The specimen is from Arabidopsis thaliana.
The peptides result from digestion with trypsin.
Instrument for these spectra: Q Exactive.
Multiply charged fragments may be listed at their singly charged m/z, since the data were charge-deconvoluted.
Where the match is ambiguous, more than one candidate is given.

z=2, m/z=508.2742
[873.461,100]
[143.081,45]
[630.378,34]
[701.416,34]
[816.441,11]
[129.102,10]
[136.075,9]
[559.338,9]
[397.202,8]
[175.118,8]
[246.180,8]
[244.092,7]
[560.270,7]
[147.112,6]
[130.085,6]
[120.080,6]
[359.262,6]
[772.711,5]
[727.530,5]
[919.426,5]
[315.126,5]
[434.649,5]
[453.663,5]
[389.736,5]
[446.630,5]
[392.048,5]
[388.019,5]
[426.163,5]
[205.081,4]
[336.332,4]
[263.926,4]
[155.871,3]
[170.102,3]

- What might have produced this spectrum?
  AAGDAAAELVK
Est. probability: 99%
Lower-ranked matches: none in contention

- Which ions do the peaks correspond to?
  147.11 = y1, 246.18 = y2, 359.26 = y3, 559.34 = y5, 630.38 = y6, 701.42 = y7, 816.44 = y8, 873.46 = y9, 143.08 = b2, 315.13 = b4, 129.10 = y1-H2O, 130.09 = y1-NH3, 244.09 = internal AGD

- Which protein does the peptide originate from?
  DDB1- and CUL4-associated factor homolog 1 (DCAF1, Q9M086), residues 434 to 444; the same sequence is also encoded elsewhere (other genes: 1).

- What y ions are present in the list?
  y1, y2, y3, y5, y6, y7, y8 and y9.

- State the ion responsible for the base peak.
  m/z 873.461 is identified as y9, representing the last 9 residues (GDAAAELVK), charge 1+.